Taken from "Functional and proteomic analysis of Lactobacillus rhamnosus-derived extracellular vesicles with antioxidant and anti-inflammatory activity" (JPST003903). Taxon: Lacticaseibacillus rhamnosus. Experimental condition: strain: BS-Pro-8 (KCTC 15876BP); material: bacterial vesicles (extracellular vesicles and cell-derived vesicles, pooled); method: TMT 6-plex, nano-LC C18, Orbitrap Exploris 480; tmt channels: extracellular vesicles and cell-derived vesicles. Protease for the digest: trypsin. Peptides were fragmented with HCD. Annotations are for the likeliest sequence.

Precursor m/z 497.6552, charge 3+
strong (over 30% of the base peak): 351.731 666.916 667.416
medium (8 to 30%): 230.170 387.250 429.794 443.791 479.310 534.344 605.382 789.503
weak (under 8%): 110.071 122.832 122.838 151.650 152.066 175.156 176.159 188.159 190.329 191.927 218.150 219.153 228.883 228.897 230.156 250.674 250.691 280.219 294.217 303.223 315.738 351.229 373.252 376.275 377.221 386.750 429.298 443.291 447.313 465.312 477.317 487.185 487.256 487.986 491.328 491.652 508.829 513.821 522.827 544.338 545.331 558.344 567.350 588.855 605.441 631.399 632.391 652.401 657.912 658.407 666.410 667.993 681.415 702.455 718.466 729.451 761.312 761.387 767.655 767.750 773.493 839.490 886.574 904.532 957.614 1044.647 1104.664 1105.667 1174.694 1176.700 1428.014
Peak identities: y1 +K(+229.16) = 376.275; y2 +A = 447.313; y3 +S = 534.344; y4 +A = 605.382; y5 +L = 718.466; y6 +A = 789.503; y7 +D = 904.532; b1(2+) +(+229.16)-K(+229.16) = 294.217; b2 +D = 702.455; b2(2+) = 351.731; b3 +A = 773.493; b3(2+) = 387.250; b4 +L = 886.574; b4(2+) = 443.791; b5 +A = 957.614; b5(2+) = 479.310; b6 +S = 1044.647; b6(2+) = 522.827; b7(2+) +A = 558.344; b6-H2O(2+) = 513.821; parent-H2O(3+) = 491.652; cleaved tag = 230.170
Top hit: (+229.16)-K(+229.16)DALASAK(+229.16)
Probability correct: 99%
Calculated monoisotopic mass: 1489.9437 Da
Precursor error: +0.1 ppm
Explained intensity: 43%
Bonds covered: 7 of 7
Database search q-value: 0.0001
From protein: ATP synthase subunit b (atpF, A0AAP8J2Y5)
Residues: 113-120
Species: Lacticaseibacillus rhamnosus
Neutral mass: 1489.944 Da